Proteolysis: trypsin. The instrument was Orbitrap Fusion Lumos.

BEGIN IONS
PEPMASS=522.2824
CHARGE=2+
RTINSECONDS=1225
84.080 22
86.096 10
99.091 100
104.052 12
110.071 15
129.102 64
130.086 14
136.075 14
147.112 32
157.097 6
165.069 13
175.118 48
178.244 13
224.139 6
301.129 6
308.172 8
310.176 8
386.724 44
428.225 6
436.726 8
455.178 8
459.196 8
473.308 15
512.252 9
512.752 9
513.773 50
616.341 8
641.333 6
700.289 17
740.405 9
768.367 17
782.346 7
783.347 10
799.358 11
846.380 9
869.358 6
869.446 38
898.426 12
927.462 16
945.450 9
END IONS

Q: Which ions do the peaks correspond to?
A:
m/z 175.118: y1
m/z 616.341: y5
m/z 386.724: y6^2
m/z 157.097: b2
m/z 428.225: b4
m/z 641.333: b6
m/z 740.405: b7
m/z 869.446: b8
m/z 927.462: y8-NH3
m/z 129.102: a2
m/z 513.773: precursor-NH3^2

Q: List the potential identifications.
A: VGDRVNVER, probability 0.99

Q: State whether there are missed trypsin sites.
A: No cut occurred after R4, so the count is 1.